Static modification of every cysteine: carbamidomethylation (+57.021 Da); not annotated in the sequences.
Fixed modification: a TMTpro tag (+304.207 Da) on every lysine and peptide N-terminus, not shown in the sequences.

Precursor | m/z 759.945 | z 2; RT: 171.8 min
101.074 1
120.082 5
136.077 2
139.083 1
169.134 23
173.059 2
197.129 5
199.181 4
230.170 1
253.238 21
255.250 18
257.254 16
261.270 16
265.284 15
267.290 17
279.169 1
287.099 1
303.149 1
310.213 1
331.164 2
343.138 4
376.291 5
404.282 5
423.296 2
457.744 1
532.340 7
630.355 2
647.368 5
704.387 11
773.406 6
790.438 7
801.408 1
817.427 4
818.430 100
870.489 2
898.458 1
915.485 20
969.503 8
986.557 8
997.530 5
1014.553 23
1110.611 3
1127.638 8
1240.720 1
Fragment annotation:
120.082 immonium F
169.134 internal PV-CO
197.129 internal PV
279.169 y2
287.099 internal DGN
310.213 internal PVI
376.291 a1
404.282 b1
423.296 internal PVIL
532.340 b2
647.368 b3
704.387 b4
790.438 a5
801.408 b5-NH3
818.430 b5
898.458 b6-NH3
915.485 b6
986.557 a7
997.530 b7-NH3
1014.553 b7
1110.611 b8-NH3
1127.638 b8
1240.720 b9
Candidates:
1. VQDGNPVILLF, probability 99%
Modifications: only the fixed ones
Calculated monoisotopic mass: 1517.8778 Da
Share of listed intensity explained: 63%
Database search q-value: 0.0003
Residues whose order the peaks leave open: L10-F11

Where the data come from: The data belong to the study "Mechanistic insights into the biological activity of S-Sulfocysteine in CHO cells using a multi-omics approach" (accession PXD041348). Sample origin: Cricetulus griseus. The sample: run type: fraction series; strain: CHO-K1 GS; material: cells; extract: tryptic peptides, high pH reversed-phase fraction; fraction: fraction 3. Digestion protease: trypsin. MS instrument: timsTOF Pro.